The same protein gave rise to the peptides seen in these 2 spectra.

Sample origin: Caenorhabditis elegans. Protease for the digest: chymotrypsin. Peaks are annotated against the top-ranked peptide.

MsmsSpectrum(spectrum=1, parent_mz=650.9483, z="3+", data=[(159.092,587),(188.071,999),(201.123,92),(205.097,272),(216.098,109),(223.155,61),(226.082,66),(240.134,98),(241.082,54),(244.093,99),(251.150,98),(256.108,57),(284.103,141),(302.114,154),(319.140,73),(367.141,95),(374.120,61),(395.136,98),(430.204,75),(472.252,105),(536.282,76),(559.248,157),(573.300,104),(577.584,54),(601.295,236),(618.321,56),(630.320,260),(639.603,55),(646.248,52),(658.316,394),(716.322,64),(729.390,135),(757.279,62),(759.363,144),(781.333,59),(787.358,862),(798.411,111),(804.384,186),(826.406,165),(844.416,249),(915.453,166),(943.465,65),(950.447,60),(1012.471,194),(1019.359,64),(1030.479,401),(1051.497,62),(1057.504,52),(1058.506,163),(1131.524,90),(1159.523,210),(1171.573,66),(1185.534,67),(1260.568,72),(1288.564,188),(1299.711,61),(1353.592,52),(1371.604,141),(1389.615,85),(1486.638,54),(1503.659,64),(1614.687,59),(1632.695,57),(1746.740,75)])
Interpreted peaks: 205.097 [y1 +W], 319.140 [y2 +N], 430.204 [b4], 559.248 [b5 +E], 658.316 [b6 +V], 787.358 [b7 +E], 915.453 [b8 +K], 1030.479 [b9 +D], 1159.523 [b10 +E], 1288.564 [b11 +E], 1389.615 [b12 +T], 1503.659 [b13 +N], 1632.695 [b14 +E], 1746.740 [b15 +N], 302.114 [y2-NH3], 646.248 [y5-NH3], 1019.359 [y8-NH3], 1012.471 [b9-H2O], 1371.604 [b12-H2O], 1486.638 [b13-NH3], 1614.687 [b14-H2O], 630.320 [a6], 759.363 [a7], 1131.524 [a10], 1260.568 [a11], 216.098 [internal-TN], 226.082 [internal-NE-H2O], 244.093 [internal-NE], 374.120 [internal-DEE], 472.252 [internal-SREV], 159.092 [immonium W]
Top hit: ADSREVEKDEETNENW
Match confidence: near certain, 99%

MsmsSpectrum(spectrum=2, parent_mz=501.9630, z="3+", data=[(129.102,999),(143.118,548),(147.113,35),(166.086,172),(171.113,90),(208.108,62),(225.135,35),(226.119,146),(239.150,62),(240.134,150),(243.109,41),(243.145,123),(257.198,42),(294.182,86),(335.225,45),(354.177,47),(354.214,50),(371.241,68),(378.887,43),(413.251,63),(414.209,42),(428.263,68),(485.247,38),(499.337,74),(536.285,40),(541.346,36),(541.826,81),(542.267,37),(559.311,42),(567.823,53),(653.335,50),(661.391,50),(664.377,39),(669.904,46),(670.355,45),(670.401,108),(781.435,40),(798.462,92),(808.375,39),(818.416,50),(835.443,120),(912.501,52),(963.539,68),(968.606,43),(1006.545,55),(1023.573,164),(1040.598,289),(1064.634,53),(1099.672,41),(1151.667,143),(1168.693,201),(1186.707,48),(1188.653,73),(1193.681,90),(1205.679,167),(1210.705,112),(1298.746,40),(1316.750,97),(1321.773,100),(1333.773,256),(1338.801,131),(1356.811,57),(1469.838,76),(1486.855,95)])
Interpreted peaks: 166.086 [y1 +F], 294.182 [y2 +K], 536.285 [y4 +NQ], 664.377 [y5 +K], 835.443 [y7 +GN], 963.539 [y8 +K], 1205.679 [y10 +NK], 1333.773 [y11 +K], 171.113 [b2 +GL], 413.251 [b4 +KN], 541.346 [b5 +K], 335.225 [b6²⁺ +K], 968.606 [b9 +GNK], 541.826 [b10²⁺ +N], 1210.705 [b11 +Q], 1338.801 [b12 +K], 669.904 [b12²⁺], 818.416 [y7-NH3], 1188.653 [y10-NH3], 1316.750 [y11-NH3], 1064.634 [b10-H2O], 1193.681 [b11-NH3], 1321.773 [b12-NH3], 661.391 [b12-NH3²⁺], 143.118 [a2], 243.109 [internal-NQ], 243.145 [internal-KN], 257.198 [internal-KK], 371.241 [internal-KNK], 414.209 [internal-GNKN], 428.263 [internal-NKKG], 485.247 [internal-NKNQ], 499.337 [internal-KNKK]
Top hit: GLKNKKGNKNQKF
Match confidence: near certain, 99%

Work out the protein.
Zinc finger CCCH domain-containing protein 15 homolog (F27D4.4, Q93618).

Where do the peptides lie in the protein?
GLKNKKGNKNQKF (27-39), ADSREVEKDEETNENW (129-144).

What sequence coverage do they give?
29 of 374 residues, which is 8%.